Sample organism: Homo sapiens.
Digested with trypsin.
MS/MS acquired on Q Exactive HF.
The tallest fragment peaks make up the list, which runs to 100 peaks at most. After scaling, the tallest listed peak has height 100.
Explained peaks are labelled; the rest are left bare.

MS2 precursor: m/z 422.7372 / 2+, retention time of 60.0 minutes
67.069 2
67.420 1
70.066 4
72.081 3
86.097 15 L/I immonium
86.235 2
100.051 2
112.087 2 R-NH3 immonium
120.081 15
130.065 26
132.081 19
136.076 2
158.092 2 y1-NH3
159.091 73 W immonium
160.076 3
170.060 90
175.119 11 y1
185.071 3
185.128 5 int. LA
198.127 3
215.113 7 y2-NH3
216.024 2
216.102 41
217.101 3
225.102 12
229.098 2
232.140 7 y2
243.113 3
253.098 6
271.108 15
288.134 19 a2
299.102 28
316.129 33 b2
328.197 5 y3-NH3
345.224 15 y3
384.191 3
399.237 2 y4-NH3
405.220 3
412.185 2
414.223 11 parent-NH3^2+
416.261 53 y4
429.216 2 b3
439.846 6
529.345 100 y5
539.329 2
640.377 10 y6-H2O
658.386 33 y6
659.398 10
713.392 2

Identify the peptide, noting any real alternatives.
WELALGR
Est. probability: 99%

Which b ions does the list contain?
b2 and b3.

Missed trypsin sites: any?
Zero.

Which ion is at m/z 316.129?
The ion at m/z 316.129 is b2, corresponding to the first 2 residues (WE), charge 1+.